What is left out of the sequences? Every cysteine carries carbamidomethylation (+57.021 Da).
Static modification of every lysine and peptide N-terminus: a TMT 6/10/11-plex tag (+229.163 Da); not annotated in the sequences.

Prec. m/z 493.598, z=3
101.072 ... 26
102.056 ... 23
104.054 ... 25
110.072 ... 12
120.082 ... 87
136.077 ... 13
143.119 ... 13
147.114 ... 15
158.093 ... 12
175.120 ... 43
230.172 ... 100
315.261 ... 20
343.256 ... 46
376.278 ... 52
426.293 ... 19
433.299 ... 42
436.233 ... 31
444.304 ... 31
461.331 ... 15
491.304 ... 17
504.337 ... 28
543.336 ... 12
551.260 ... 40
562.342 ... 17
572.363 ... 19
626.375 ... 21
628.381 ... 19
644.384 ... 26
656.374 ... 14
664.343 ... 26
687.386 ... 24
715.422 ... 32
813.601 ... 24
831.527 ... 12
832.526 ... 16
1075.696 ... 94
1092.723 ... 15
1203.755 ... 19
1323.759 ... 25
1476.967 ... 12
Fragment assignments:
  175.120 y1 +R
  436.233 y3 +NF
  551.260 y4 +D
  664.343 y5 +L
  343.256 b1 +L
  444.304 b2 +T
  572.363 b3 +Q
  687.386 b4 +D
  158.093 y1-NH3
  426.293 b2-H2O
  315.261 a1
  101.072 imm. Q
  120.082 imm. F
  230.172 tag ion
Match: LTQDQLDNFR
Match probability: 0.99
Elemental formula: C61[13C]4H104N17[15N]O21
Calculated monoisotopic mass: 1477.7728 Da
Backbone bonds with an ion: 8 of 9
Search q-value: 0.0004
Observed mass: 1477.772 Da
Stretches of unproven order: N8-F9

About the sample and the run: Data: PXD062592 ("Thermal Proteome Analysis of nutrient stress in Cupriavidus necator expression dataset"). The origin of the sample is Cupriavidus necator H16. Recorded for this sample: strain: H16; material: cells. The digestion used trypsin. Measurements were performed with Q Exactive as the instrument. The peak lists were processed by MaxQuant, which moves fragments of known charge to their 1+ m/z.